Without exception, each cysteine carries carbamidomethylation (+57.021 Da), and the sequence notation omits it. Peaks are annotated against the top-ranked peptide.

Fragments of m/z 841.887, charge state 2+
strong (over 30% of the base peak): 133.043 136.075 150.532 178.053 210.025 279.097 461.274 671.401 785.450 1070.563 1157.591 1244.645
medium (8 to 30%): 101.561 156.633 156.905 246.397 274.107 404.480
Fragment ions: imm C(cam) 133.043 | imm Y 136.075 | b2 279.097 | y5 461.274 | y7 671.401 | y8 785.450 | y11 1070.563 | y13 1244.645
Sequence: YDCSSADVNPIGGISK
Confidence in the match: very likely, 90%
Elemental formula: C70H111N19O27S; Cleavages seen: 6 of 15; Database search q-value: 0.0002; Measured neutral mass: 1681.759 Da; Order taken from the database: Y1-D2, A6-V8, P10-I11, G12-K16

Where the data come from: Protease used: trypsin. Instrument = Q Exactive; fragmentation = HCD.